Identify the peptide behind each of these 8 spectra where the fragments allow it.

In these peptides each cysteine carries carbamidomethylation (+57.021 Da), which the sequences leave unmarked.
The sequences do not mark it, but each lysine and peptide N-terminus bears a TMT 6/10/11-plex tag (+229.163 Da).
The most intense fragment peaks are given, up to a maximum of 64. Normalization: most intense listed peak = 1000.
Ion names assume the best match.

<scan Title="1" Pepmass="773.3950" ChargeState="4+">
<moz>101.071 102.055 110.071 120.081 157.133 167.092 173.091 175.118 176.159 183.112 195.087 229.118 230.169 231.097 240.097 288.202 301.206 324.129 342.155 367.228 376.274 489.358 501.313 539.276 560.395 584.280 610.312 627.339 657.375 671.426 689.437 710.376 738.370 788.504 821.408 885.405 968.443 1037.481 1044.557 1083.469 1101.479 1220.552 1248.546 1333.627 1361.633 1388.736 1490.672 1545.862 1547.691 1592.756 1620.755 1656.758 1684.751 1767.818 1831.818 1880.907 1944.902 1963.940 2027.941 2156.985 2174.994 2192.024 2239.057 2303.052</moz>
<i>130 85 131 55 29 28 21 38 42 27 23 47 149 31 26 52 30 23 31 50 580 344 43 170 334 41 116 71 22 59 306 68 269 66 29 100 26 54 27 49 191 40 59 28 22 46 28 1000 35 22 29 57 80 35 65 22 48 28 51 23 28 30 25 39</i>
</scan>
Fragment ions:
- 376.274: y1 +K
- 489.358: y2 +I
- 560.395: y3 +A
- 689.437: y4 +E
- 788.504: y5 +V
- 367.228: b1 +H
- 539.276: b3 +GD
- 610.312: b4 +A
- 738.370: b5 +Q
- 885.405: b6 +M(+15.99)
- 1101.479: b8 +TD
- 1248.546: b9 +F
- 1361.633: b10 +I
- 1490.672: b11 +E
- 1547.691: b12 +G
- 1684.751: b13 +H
- 1831.818: b14 +F
- 1944.902: b15 +L
- 2174.994: b17 +TE
- 2303.052: b18 +Q
- 671.426: y4-H2O
- 821.408: b6-CH4SO
- 968.443: b7-H2O
- 1037.481: b8-CH4SO
- 1083.469: b8-H2O
- 1620.755: b13-CH4SO
- 1767.818: b14-CH4SO
- 1880.907: b15-CH4SO
- 2027.941: b16-H2O
- 2156.985: b17-H2O
- 2239.057: b18-CH4SO
- 710.376: a5
- 1220.552: a9
- 1333.627: a10
- 1656.758: a13
- 167.092: GH-CO internal
- 195.087: GH internal
- 229.118: VE internal
- 231.097: TE internal
- 324.129: EGH internal
- 342.155: GHF internal
- 101.071: Q immonium
- 102.055: E immonium
- 110.071: H immonium
- 120.081: F immonium
- 230.169: intact tag
Candidates:
#1 HGDAQM(+15.99)TDFIEGHFLTEQVEAIK | 75%

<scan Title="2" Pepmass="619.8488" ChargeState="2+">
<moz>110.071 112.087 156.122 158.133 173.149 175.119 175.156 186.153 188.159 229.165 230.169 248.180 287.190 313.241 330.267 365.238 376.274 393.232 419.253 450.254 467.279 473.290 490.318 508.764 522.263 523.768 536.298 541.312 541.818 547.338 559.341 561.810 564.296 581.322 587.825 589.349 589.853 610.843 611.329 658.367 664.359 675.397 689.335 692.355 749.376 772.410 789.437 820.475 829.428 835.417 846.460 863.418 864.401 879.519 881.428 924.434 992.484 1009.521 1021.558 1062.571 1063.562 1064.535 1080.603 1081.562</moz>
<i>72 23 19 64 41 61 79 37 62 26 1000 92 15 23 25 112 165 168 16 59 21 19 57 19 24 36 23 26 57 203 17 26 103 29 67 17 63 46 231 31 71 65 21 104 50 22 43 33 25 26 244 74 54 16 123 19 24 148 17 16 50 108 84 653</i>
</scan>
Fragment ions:
- 376.274: y1 +K
- 490.318: y2 +N
- 547.338: y3 +G
- 675.397: y4 +Q
- 789.437: y5 +N
- 846.460: y6 +G
- 393.232: b1 +Y
- 450.254: b2 +G
- 564.296: b3 +N
- 692.355: b4 +Q
- 749.376: b5 +G
- 863.418: b6 +N
- 473.290: y2-NH3
- 658.367: y4-NH3
- 772.410: y5-NH3
- 829.428: y6-NH3
- 365.238: a1
- 536.298: a3
- 664.359: a4
- 610.843: parent-H2O++
- 611.329: parent-NH3++
- 230.169: intact tag
Candidates:
#1 YGNQGNK | 99%

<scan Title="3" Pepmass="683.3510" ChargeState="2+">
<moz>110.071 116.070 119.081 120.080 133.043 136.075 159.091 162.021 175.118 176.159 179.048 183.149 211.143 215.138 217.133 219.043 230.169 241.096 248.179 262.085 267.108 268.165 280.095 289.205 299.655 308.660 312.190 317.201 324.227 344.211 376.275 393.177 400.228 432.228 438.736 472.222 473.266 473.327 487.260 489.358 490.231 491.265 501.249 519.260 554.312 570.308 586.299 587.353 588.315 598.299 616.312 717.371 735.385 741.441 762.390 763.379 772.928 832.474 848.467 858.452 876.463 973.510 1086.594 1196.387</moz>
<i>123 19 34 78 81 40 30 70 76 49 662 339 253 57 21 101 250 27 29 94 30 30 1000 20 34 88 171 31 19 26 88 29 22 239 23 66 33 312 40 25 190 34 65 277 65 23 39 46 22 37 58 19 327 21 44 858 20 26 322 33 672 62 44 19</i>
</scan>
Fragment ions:
- 179.048: y1 +C
- 280.095: y2 +T
- 393.177: y3 +I
- 490.231: y4 +P
- 317.201: b1 +S
- 432.228: b2 +D
- 519.260: b3 +S
- 616.312: b4 +P
- 763.379: b5 +F
- 876.463: b6 +L
- 973.510: b7 +P
- 1086.594: b8 +I
- 262.085: y2-H2O
- 472.222: y4-H2O
- 501.249: b3-H2O
- 598.299: b4-H2O
- 858.452: b6-H2O
- 289.205: a1
- 491.265: a3
- 588.315: a4
- 735.385: a5
- 848.467: a6
- 183.149: LP-CO internal
- 211.143: LP internal
- 215.138: IT internal
- 312.190: PIT internal
- 324.227: LPI internal
- 120.080: F immonium
- 133.043: C(cam) immonium
- 230.169: intact tag
Candidates:
#1 SDSPFLPITC | 99%

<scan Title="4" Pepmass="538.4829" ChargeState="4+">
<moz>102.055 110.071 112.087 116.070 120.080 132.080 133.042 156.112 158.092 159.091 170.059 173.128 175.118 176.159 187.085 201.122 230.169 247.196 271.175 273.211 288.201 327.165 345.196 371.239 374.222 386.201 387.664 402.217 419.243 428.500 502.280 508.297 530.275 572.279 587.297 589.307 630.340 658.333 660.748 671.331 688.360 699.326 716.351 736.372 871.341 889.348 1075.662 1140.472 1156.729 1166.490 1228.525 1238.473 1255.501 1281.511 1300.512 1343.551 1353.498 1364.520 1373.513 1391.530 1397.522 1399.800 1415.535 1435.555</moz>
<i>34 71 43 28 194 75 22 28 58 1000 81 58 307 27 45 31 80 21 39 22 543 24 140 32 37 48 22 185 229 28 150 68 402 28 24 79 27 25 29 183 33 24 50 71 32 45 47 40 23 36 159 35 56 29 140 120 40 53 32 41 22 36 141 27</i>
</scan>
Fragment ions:
- 175.118: y1 +R
- 288.201: y2 +L
- 589.307: y4 +WD
- 736.372: y5 +F
- 889.348: y6 +D(+37.95)
- 1364.520: y10
- 1435.555: y11 +A
- 345.196: b1 +D
- 402.217: b2 +G
- 530.275: b3 +Q
- 716.351: b4 +W
- 1415.535: b10
- 158.092: y1-NH3
- 271.175: y2-NH3
- 386.201: y3-NH3
- 572.279: y4-NH3
- 871.341: y6-H2O
- 699.326: b4-NH3
- 1397.522: b10-H2O
- 374.222: a2
- 502.280: a3
- 688.360: a4
- 173.128: TV-CO internal
- 201.122: TV internal
- 112.087: R-NH3 immonium
- 120.080: F immonium
- 133.042: C(cam) immonium
- 159.091: W immonium
- 230.169: intact tag
Candidates:
#1 DGQWATVCDDFWDLR, carrying a calcium ion in place of two protons (+37.947 Da) at an undetermined site | 90%

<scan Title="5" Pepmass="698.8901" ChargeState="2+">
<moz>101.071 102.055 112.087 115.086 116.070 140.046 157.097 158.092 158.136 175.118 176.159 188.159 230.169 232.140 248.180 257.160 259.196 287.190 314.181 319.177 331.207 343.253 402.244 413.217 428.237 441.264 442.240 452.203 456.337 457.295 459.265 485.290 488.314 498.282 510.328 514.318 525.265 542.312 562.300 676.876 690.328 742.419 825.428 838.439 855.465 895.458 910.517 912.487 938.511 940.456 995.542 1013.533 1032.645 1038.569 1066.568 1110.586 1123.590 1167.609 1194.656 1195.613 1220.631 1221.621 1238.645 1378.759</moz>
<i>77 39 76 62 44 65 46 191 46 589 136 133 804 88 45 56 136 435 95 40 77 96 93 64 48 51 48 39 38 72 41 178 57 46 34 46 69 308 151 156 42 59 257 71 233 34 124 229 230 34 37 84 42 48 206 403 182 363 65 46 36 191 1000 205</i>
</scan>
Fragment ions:
- 175.118: y1 +R
- 331.207: y3 +GV
- 459.265: y4 +Q
- 742.419: y7 +P(+15.99)GL
- 855.465: y8 +P(+15.99)
- 428.237: y8++
- 912.487: y9 +G
- 1013.533: y10 +T
- 1110.586: y11 +P
- 287.190: b1 +G
- 485.290: b3 +PT
- 542.312: b4 +G
- 825.428: b7 +P(+15.99)P(+15.99)G
- 938.511: b8 +L
- 1066.568: b9 +Q
- 1123.590: b10 +G
- 158.092: y1-NH3
- 257.160: y2-NH3
- 314.181: y3-NH3
- 442.240: y4-NH3
- 838.439: y8-NH3
- 895.458: y9-NH3
- 259.196: a1
- 457.295: a3
- 514.318: a4
- 910.517: a8
- 1038.569: a9
- 157.097: GV internal
- 525.265: P(+15.99)P(+15.99)GLQ internal
- 101.071: Q immonium
- 112.087: R-NH3 immonium
- 230.169: intact tag
Candidates:
#1 GPTGP(+15.99)P(+15.99)GLQGVR | 75%

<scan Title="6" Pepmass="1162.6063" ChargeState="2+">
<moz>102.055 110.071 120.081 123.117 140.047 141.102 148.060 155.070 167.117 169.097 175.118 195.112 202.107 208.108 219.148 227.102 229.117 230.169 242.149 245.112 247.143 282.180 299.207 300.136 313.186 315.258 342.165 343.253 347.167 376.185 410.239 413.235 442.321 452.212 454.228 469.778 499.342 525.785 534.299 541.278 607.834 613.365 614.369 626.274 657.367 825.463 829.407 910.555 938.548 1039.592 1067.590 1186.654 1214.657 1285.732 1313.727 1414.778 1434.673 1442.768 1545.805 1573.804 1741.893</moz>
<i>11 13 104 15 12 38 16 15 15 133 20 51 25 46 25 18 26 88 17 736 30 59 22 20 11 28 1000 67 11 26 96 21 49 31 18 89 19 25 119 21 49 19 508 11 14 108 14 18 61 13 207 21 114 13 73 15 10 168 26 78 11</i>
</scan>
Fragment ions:
- 148.060: y1 +E
- 245.112: y2 +P
- 342.165: y3 +P
- 343.253: b1 +L
- 442.321: b2 +V
- 499.342: b3 +G
- 614.369: b4 +D
- 825.463: b6 +PN
- 938.548: b7 +L
- 1067.590: b8 +E
- 1214.657: b9 +F
- 1313.727: b10 +V
- 1442.768: b11 +E
- 1573.804: b12 +M
- 1741.893: b14 +PA
- 227.102: y2-H2O
- 452.212: y4-H2O
- 315.258: a1
- 910.555: a7
- 1039.592: a8
- 1285.732: a10
- 1414.778: a11
- 1545.805: a12
- 141.102: PA-CO internal
- 167.117: PP-CO internal
- 169.097: PA internal
- 195.112: PP internal
- 219.148: FV-CO internal
- 229.117: VE internal
- 242.149: LQ internal
- 247.143: FV internal
- 282.180: PAL internal
- 300.136: MPA internal
- 313.186: ALQ internal
- 376.185: EFV internal
- 410.239: PALQ internal
- 454.228: PNLE internal
- 102.055: E immonium
- 120.081: F immonium
- 230.169: intact tag
Candidates:
#1 LVGDPNLEFVEMPALQPPE | 99%

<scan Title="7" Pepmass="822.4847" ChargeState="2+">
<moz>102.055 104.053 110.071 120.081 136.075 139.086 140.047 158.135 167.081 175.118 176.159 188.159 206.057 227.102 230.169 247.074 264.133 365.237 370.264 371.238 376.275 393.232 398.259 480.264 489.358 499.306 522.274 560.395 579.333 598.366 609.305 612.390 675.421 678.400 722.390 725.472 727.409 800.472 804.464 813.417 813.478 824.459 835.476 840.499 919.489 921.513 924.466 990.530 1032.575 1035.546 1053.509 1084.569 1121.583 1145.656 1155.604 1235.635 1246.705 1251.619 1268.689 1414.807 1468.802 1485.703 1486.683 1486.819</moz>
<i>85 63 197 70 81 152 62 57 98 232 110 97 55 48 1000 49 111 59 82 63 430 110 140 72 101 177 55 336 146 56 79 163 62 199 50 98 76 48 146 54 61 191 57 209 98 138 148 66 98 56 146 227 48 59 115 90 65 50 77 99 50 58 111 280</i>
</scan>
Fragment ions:
- 376.275: y1 +K
- 489.358: y2 +I
- 560.395: y3 +A
- 675.421: y4 +D
- 804.464: y5 +E
- 919.489: y6 +D
- 1032.575: y7 +L
- 1145.656: y8 +L
- 1246.705: y9 +T
- 398.259: b2 +PA
- 499.306: b3 +T
- 612.390: b4 +L
- 725.472: b5 +L
- 840.499: b6 +D
- 1084.569: b8 +ED
- 1155.604: b9 +A
- 1268.689: b10 +I
- 370.264: a2
- 813.478: parent-H2O++
- 102.055: E immonium
- 230.169: intact tag
Candidates:
#1 PATLLDEDAIK | 99%

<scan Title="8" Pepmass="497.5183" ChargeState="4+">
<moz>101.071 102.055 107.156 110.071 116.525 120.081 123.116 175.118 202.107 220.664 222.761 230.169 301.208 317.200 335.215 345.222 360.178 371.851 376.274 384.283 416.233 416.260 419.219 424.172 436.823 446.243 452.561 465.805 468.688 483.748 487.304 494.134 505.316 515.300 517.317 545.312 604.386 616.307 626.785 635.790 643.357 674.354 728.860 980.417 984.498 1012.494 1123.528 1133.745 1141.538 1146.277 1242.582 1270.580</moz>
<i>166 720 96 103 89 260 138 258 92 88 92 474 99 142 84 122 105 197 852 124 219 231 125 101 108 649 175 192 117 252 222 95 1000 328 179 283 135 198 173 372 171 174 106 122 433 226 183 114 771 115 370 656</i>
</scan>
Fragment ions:
- 376.274: y1 +K
- 505.316: y2 +E
- 604.386: y3 +V
- 616.307: y8++
- 416.233: b2 +EG
- 515.300: b3 +V
- 643.357: b4 +Q
- 1141.538: b8
- 1270.580: b9 +E
- 1123.528: b8-H2O
- 487.304: a3
- 1242.582: a9
- 101.071: Q immonium
- 102.055: E immonium
- 120.081: F immonium
- 230.169: intact tag
Candidates:
#1 EGVQLAFEELVEK, carrying a calcium ion in place of two protons (+37.947 Da) at an undetermined site | 90%

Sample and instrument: The analysed material came from Nematostella vectensis. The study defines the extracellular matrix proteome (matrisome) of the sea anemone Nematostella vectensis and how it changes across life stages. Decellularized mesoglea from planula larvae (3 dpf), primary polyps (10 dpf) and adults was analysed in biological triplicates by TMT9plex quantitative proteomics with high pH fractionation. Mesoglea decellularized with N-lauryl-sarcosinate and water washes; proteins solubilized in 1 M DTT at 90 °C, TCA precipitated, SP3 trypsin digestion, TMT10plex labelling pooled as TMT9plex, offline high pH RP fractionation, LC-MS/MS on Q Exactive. Proteins were proteolysed with trypsin. MS instrument: Q Exactive.